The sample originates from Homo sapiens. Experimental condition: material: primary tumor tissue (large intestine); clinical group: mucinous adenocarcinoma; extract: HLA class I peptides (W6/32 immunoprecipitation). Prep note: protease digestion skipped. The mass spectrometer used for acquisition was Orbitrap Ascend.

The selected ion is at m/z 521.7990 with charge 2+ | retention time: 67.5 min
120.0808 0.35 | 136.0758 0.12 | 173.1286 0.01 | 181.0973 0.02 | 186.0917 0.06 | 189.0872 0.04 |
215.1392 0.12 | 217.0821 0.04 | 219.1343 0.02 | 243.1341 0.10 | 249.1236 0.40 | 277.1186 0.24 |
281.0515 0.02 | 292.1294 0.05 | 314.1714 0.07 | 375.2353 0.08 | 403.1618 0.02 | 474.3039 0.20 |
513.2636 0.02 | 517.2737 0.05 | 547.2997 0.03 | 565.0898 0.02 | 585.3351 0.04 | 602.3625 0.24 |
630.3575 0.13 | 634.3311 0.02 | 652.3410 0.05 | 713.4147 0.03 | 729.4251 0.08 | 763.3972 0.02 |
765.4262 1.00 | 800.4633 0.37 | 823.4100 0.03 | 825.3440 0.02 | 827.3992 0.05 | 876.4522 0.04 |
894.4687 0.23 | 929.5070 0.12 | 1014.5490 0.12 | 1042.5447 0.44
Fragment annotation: 800.46 -> y7, 894.47 -> b8-NH3, 630.36 -> y5, 215.14 -> a2, 929.51 -> y8, 243.13 -> b2, 729.43 -> y6, 314.17 -> b3, 517.27 -> y4
Peptide call: IEAVLDRNL [99%]
PTMs: none | Formula: C45H79N13O15 | Protein's organism: Homo sapiens | Neutral mass: 1041.583 Da | Order not shown by the fragments: D6-L9
Probably co-isolated: FEYQVRSI/2 at m/z 521.27, with 219.13 -> y2, 277.12 -> b2, 375.24 -> y3, 474.30 -> y4, 602.36 -> y5, 765.43 -> y6, 823.41 -> b6